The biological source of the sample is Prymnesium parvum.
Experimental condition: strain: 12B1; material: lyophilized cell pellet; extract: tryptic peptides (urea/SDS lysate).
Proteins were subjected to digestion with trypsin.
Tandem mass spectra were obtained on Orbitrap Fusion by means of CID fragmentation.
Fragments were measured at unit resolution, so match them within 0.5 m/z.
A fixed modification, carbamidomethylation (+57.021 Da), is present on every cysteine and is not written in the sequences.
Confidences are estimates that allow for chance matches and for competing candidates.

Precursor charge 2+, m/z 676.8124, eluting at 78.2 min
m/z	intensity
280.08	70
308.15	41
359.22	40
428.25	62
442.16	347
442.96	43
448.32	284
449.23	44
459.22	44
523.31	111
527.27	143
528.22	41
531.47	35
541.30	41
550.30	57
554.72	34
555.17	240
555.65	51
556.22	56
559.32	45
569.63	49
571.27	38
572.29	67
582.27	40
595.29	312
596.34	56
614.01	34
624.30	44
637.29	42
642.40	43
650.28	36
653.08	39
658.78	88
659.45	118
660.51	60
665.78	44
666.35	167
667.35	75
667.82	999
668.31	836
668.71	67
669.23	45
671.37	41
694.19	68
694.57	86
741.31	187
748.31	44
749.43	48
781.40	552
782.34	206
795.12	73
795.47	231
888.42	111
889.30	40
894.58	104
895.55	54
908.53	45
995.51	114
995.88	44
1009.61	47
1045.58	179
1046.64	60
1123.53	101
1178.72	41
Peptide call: QTNDIDAFCLR
Chance of being right: 0.99
Other contenders: n/a
Chemical formula: C56H89N17O20S
Mass error: -6.5 ppm
Bonds covered: 7 of 10
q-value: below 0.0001
Taxon: Prymnesium parvum
Interpreted peaks:
| m/z | ion |
|---|---|
| 667.82 | prec-H2O++ |
| 781.40 | y6+ |
| 442.16 | b4-NH3+ |
| 595.29 | y4+ |
| 448.32 | y3+ |
| 555.17 | b5-NH3+ |
| 782.34 | y6+ iso1 |
| 741.31 | b7-NH3+ |
| 666.35 | y5+ |
| 888.42 | b8-NH3+ |
| 894.58 | y7+ |
| 1123.53 | y9+ |
| 667.35 | y5+ iso1 |
| 572.29 | b5+ |
| 596.34 | y4+ iso1 |
| 895.55 | y7+ iso1 |
| 1009.61 | y8+ |
| 449.23 | y3+ iso1 |
| 459.22 | b4+ |
| 442.96 | b4-NH3+ iso1 |
| 889.30 | b8-NH3+ iso1 |